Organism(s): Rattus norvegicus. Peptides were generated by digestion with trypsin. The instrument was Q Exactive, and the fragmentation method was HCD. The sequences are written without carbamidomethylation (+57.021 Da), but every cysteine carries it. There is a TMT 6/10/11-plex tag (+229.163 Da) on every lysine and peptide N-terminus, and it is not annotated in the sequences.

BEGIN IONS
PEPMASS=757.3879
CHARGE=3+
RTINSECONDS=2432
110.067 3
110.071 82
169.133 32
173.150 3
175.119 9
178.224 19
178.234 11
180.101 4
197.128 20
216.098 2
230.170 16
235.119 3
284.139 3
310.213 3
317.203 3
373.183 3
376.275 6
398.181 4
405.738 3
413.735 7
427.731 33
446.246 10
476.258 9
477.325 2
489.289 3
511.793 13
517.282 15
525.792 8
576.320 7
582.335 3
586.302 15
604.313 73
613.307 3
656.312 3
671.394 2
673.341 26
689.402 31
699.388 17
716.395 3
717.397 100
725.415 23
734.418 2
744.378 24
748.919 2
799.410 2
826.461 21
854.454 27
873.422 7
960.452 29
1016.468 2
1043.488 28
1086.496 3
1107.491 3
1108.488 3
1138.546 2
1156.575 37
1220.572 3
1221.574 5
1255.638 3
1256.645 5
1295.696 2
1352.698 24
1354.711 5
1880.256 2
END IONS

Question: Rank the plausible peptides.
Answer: SEASLHPVLM[+15.9949]SEAPWNTR
Estimated confidence: 0.99
Other contenders: -

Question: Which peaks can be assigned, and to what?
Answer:
ion	m/z
H immonium	110.071
int PV-CO	169.133
y1	175.119
int PV	197.128
int NT	216.098
intact tag	230.170
int HP	235.119
int PW	284.139
int PVL	310.213
b1	317.203
y3-NH3	373.183
int PWN	398.181
b6 2+	427.731
b2	446.246
b7 2+	476.258
a3	489.289
b3	517.282
b8 2+	525.792
a4	576.320
b9 2+	582.335
b4-H2O	586.302
b4	604.313
y5-NH3	656.312
y5	673.341
a5	689.402
b5-H2O	699.388
b5	717.397
y6	744.378
b13 2+	799.410
a6	826.461
b6	854.454
y7	873.422
y8	960.452
y9-CH4SO	1043.488
y9	1107.491
y9 13C	1108.488
y10-CH4SO	1156.575
y10	1220.572
y11-CH4SO	1255.638
y11-CH4SO 13C	1256.645
y12-CH4SO	1352.698

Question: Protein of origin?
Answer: Actin-like protein 6A (Actl6a, Q4KM87), residues 113 to 130; number of other genes with the same peptide: 1.

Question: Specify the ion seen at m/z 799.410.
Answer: The signal at m/z 799.410 is annotated b13 2+: the first 13 residues (SEASLHPVLMSEA), charge 2+.

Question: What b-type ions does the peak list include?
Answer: b1, b2, b3, b4, b5, b6, b7, b8, b9 and b13.